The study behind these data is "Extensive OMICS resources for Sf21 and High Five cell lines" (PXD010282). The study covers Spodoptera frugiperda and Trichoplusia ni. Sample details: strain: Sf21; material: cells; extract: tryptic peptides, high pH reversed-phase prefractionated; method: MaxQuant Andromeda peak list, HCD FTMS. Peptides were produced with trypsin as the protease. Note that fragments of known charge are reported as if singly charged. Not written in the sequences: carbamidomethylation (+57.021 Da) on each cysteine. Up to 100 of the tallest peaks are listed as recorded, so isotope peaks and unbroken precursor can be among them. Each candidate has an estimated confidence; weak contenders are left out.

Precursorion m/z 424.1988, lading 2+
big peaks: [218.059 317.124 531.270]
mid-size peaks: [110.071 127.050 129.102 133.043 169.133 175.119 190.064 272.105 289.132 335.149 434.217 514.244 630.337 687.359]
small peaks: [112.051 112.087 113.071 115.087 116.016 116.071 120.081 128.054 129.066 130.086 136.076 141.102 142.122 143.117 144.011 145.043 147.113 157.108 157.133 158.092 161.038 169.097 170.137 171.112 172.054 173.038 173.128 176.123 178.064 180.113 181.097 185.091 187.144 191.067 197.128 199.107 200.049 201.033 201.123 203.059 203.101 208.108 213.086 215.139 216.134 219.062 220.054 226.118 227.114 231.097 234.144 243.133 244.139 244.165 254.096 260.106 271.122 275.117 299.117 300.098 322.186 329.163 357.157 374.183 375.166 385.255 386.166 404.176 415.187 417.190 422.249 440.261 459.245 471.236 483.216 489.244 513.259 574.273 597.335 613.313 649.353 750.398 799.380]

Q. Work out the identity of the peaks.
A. 175.119 y1 +R | 335.149 y2 +C | 434.217 y3 +V | 531.270 y4 +P | 630.337 y5 +V | 687.359 y6 +G | 218.059 b2 +CG | 317.124 b3 +V | 157.108 y1-18 | 158.092 y1-17 | 417.190 y3-17 | 513.259 y4-18 | 514.244 y4-17 | 613.313 y5-17 | 200.049 b2-18 | 299.117 b3-18 | 133.043 a1 | 190.064 a2 | 289.132 a3 | 169.133 int. VP-28 | 197.128 int. VP | 260.106 int. VC | 357.157 int. PVC | 112.087 imm(R-17) | 170.137 int. VP-28 M+1 | 176.123 y1 M+1 | 191.067 a2 M+1 | 219.062 b2 M+1

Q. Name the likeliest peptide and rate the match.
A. CGVPVCR (prob. 99%)

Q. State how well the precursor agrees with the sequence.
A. The mass error is -1.2 ppm, as the calculated m/z is 424.1993.

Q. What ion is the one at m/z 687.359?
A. m/z 687.359 = y6; the last 6 residues (GVPVCR), charge 1+.

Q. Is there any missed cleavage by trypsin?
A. Zero.

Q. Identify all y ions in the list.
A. y1, y2, y3, y4, y5 and y6.